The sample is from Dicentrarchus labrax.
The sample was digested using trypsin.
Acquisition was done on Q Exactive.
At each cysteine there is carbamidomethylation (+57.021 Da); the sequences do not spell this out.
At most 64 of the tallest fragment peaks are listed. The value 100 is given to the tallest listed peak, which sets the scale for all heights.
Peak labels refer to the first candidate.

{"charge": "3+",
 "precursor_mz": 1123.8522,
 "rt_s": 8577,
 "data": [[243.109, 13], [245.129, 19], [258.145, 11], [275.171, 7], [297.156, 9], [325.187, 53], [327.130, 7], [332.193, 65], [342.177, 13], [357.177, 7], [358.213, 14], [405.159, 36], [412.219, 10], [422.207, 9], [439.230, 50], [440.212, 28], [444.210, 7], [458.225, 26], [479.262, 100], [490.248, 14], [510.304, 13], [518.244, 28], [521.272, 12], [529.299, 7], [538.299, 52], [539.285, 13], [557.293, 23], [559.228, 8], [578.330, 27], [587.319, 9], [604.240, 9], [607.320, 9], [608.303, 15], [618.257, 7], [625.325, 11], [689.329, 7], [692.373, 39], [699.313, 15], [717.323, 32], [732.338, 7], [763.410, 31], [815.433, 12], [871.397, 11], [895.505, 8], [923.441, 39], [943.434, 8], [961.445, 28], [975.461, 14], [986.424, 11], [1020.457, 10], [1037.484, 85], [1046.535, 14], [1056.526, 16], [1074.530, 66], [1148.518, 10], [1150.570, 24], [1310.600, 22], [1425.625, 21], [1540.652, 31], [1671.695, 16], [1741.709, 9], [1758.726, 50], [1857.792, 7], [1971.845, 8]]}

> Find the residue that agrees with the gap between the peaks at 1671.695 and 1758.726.
The difference is 87.031, which corresponds to serine (S), residue mass 87.032.

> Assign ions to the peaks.
y2 +QK = 275.171, y3 +G = 332.193, y4 +F = 479.262, y5 +V = 578.330, y6 +N = 692.373, y7 +A = 763.410, y8 +C = 923.441, y9 +N = 1037.484, y10 +I = 1150.570, y11 +C = 1310.600, y12 +D = 1425.625, y13 +D = 1540.652, y14 +M = 1671.695, y15 +S = 1758.726, y16 +V = 1857.792, y17 +N = 1971.845, y17++ = 986.424, y20++ +PVQ = 1148.518, b5 = 458.225, b6 +V = 557.293, b7 +C = 717.323, b9 +PF = 961.445, b10 +I = 1074.530, y2-NH3 = 258.145, y9-NH3 = 1020.457, y15-NH3 = 1741.709, b4-H2O = 325.187, b5-H2O = 440.212, b6-H2O = 539.285, b7-H2O = 699.313, b9-H2O = 943.434, b10-H2O = 1056.526, a6 = 529.299, a7 = 689.329, a10 = 1046.535, internal-QN = 243.109, internal-PF = 245.129, internal-VQN = 342.177, internal-GALD = 357.177, internal-PFI = 358.213, internal-CPF = 405.159, internal-PVQN = 439.230, internal-CPFI = 518.244, internal-PVQNV = 538.299

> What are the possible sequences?
TGALDVCPFIPVQNVSMDDCINCANVFGQK (firm, 99%)

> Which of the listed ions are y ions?
y2, y3, y4, y5, y6, y7, y8, y9, y10, y11, y12, y13, y14, y15, y16, y17 and y20.

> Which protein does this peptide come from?
Formimidoyltransferase-cyclodeaminase (ftcd, A0A8C4H032), residues 91 to 120.

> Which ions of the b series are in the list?
b5, b6, b7, b9 and b10.